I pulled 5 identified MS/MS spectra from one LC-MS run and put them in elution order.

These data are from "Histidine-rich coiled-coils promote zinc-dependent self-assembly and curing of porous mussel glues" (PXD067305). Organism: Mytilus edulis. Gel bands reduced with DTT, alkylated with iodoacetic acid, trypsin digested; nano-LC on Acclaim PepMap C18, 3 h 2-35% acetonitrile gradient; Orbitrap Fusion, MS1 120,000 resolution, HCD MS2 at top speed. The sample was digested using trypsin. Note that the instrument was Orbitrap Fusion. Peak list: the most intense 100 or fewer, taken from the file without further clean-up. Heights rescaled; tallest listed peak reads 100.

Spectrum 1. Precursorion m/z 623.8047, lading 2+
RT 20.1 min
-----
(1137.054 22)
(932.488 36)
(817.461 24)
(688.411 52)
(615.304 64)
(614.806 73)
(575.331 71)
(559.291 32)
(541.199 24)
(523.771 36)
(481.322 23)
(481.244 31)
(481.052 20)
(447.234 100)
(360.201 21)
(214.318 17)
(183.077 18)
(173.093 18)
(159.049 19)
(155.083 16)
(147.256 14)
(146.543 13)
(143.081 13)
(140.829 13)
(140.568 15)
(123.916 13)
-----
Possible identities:
  EANN(deam)ELKSANR (very likely)
Chemical formula: C49H83N17O21
Explained intensity: 71%
Observed mass: 1245.595 Da
Peak annotations: 173.093: a(2), 183.077: b(2)-H2O, 360.201: y(3), 447.234: y(4), 523.771: y(9)++, 541.199: b(5)-H2O, 559.291: y(10)++, 575.331: y(5), 614.806: parent-H2O++, 615.304: parent-H2O++ isotope, 688.411: y(6), 817.461: y(7), 932.488: y(8)

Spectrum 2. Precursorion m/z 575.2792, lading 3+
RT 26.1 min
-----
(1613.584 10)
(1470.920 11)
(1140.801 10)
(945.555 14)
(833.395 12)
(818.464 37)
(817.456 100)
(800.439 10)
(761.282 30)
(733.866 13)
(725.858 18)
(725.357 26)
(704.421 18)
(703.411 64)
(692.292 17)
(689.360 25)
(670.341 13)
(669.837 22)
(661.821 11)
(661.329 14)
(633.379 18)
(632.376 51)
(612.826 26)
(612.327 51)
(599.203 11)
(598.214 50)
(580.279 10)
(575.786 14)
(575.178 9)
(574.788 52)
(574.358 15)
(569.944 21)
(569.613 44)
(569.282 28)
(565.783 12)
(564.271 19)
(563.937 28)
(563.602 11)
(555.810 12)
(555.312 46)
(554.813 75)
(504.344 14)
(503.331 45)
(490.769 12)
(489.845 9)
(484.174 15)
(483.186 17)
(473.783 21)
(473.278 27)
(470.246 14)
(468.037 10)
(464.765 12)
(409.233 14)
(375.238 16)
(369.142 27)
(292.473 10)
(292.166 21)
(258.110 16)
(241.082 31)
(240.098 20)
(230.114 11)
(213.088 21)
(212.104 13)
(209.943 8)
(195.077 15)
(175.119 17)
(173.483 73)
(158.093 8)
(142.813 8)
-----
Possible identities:
  QEQDN(deam)YKNAESLRK (near certain)
Chemical formula: C71H114N22O28
Explained intensity: 68%
Observed mass: 1722.816 Da
Peak annotations: 230.114: a(2), 240.098: b(2)-H2O, 241.082: b(2)-NH3, 258.110: b(2), 292.166: internal YK, 369.142: b(3)-NH3, 409.233: y(7)++, 464.765: y(8)-NH3++, 473.278: y(8)++, 473.783: y(8)++ isotope, 483.186: b(4)-H2O, 484.174: b(4)-NH3, 503.331: y(4), 554.813: y(9)++, 555.312: y(9)++ isotope, 555.810: y(9)++ 2nd isotope, 569.282: parent-H2O+++, 569.613: parent-NH3+++, 569.944: parent-NH3+++ isotope, 598.214: b(5)-H2O, 599.203: b(5)-NH3, 612.327: y(10)++, 612.826: y(10)++ isotope, 632.376: y(5), 633.379: y(5) isotope, 661.329: y(11)-NH3++, 669.837: y(11)++, 670.341: y(11)++ isotope, 703.411: y(6), 704.421: y(6) isotope, 725.357: y(12)-NH3++, 725.858: y(12)-NH3++ isotope, 733.866: y(12)++, 761.282: b(6)-H2O, 800.439: y(7)-NH3, 817.456: y(7), 818.464: y(7) isotope, 945.555: y(8)

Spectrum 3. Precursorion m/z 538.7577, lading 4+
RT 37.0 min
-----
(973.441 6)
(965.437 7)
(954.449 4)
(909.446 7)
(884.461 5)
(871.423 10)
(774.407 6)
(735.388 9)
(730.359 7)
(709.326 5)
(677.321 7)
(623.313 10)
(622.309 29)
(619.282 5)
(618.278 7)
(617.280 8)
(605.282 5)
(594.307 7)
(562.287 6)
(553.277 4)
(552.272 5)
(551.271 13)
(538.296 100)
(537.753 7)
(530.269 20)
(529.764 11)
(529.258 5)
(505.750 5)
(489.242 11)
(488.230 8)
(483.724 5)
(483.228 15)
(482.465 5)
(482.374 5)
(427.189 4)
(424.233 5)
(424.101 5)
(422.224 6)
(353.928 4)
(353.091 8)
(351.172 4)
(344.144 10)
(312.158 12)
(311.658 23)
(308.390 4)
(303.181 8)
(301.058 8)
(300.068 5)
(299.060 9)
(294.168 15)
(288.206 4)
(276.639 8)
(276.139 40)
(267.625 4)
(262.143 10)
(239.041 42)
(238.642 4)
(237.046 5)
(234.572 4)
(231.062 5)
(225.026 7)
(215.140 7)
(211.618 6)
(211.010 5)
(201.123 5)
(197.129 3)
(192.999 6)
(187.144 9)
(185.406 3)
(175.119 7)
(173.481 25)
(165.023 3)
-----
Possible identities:
  RHQEALN(deam)DLTDQLEHM(ox)GK (very likely)
Chemical formula: C88H142N28O33S
Explained intensity: 38%
Observed mass: 2151.002 Da
Peak annotations: 211.618: b(3)++, 267.625: b(4)-NH3++, 276.139: b(4)++, 276.639: b(4)++ isotope, 294.168: b(2), 311.658: b(5)++, 312.158: b(5)++ isotope, 344.144: internal LN(deam)D, 351.172: y(3), 422.224: b(3), 424.233: y(4)-CH4SO, 483.228: b(8)++, 488.230: y(4), 551.271: b(4), 552.272: b(4) isotope, 553.277: y(5)-CH4SO, 605.282: b(5)-NH3, 617.280: y(5), 622.309: b(5), 623.313: b(5) isotope, 677.321: y(12)-CH4SO++, 709.326: y(12)++, 730.359: y(6), 735.388: b(6), 909.446: y(8)-CH4SO, 973.441: y(8)

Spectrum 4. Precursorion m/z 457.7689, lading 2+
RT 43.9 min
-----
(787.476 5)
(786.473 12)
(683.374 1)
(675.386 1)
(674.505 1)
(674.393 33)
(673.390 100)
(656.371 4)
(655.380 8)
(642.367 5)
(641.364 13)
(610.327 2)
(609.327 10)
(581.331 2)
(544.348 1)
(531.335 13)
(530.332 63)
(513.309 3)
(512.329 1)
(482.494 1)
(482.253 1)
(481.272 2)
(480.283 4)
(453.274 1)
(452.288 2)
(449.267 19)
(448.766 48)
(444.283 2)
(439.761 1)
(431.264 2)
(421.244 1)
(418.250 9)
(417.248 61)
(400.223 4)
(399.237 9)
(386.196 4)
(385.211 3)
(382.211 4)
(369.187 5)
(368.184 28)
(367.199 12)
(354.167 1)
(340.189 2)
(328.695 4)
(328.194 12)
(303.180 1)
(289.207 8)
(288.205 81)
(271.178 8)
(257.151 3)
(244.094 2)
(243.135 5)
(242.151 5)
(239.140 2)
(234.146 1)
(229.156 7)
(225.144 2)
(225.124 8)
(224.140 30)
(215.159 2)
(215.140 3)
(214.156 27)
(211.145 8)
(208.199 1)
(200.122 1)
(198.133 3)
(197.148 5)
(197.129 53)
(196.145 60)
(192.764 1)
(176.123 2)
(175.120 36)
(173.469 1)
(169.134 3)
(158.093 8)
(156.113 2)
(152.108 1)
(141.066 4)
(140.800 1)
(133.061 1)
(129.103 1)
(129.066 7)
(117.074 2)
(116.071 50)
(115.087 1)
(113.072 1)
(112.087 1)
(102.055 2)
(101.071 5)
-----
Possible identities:
  QLE(me)IEIR (very likely)
Chemical formula: C40H71N11O13
Explained intensity: 74%
Observed mass: 913.523 Da
Peak annotations: 101.071: a(1), 102.055: imm E, 112.087: imm R-NH3, 158.093: y(1)-NH3, 175.120: y(1), 176.123: y(1) isotope, 214.156: a(2), 215.140: internal IE-CO, 215.159: a(2) isotope, 224.140: b(2)-H2O, 225.124: b(2)-NH3, 225.144: b(2)-H2O isotope, 229.156: internal LE(me)-CO, 239.140: internal LE(me)-H2O, 242.151: b(2), 243.135: internal IE, 257.151: internal LE(me), 271.178: y(2)-NH3, 288.205: y(2), 289.207: y(2) isotope, 328.194: y(5)-H2O++, 328.695: y(5)-H2O++ isotope, 367.199: b(3)-H2O, 368.184: b(3)-NH3, 369.187: b(3)-NH3 isotope, 385.211: b(3), 386.196: internal E(me)IE, 399.237: y(3)-H2O, 400.223: y(3)-NH3, 417.248: y(3), 418.250: y(3) isotope, 448.766: parent-H2O++, 449.267: parent-H2O++ isotope, 480.283: b(4)-H2O, 481.272: b(4)-NH3, 513.309: y(4)-NH3, 530.332: y(4), 531.335: y(4) isotope, 609.327: b(5)-H2O, 610.327: b(5)-H2O isotope, 655.380: y(5)-H2O, 656.371: y(5)-NH3, 673.390: y(5), 674.393: y(5) isotope, 786.473: y(6), 787.476: y(6) isotope

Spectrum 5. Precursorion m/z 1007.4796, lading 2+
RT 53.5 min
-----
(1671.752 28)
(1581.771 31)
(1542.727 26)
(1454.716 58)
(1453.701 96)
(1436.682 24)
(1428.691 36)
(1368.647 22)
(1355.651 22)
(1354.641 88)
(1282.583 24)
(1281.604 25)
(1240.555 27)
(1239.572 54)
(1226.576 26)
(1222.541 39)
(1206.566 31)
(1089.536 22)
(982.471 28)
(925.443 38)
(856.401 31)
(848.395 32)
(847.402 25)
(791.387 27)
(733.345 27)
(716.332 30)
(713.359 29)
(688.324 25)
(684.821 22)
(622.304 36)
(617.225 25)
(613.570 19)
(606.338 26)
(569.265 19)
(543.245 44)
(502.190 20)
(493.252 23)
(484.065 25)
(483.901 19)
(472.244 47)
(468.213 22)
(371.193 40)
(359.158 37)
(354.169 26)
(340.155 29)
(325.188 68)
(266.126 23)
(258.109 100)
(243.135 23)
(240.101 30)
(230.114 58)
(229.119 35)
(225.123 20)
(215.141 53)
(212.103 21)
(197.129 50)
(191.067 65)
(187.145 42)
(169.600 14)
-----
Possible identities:
  LTQENFDLQHQVQELDG (near certain)
Chemical formula: C86H132N24O32
Explained intensity: 71%
Observed mass: 2012.945 Da
Peak annotations: 187.145: a(2), 191.067: y(2), 197.129: b(2)-H2O, 212.103: internal TQ-H2O, 215.141: b(2), 225.123: internal EL-H2O, 229.119: internal DL, 230.114: internal TQ, 240.101: internal QE-H2O, 243.135: internal EL, 258.109: internal QE, 266.126: internal QH, 325.188: b(3)-H2O, 359.158: internal TQE, 371.193: internal QEL, 472.244: b(4), 493.252: internal QHQV, 543.245: y(5)-H2O, 569.265: b(5)-NH3, 716.332: b(6)-NH3, 733.345: b(6), 791.387: b(13)++, 847.402: b(14)-NH3++, 848.395: b(7), 925.443: y(8), 1089.536: b(9), 1226.576: b(10), 1281.604: y(11), 1354.641: b(11), 1355.651: b(11) isotope, 1428.691: y(12), 1436.682: b(12)-NH3, 1453.701: b(12), 1454.716: b(12) isotope, 1542.727: y(13), 1581.771: b(13), 1671.752: y(14)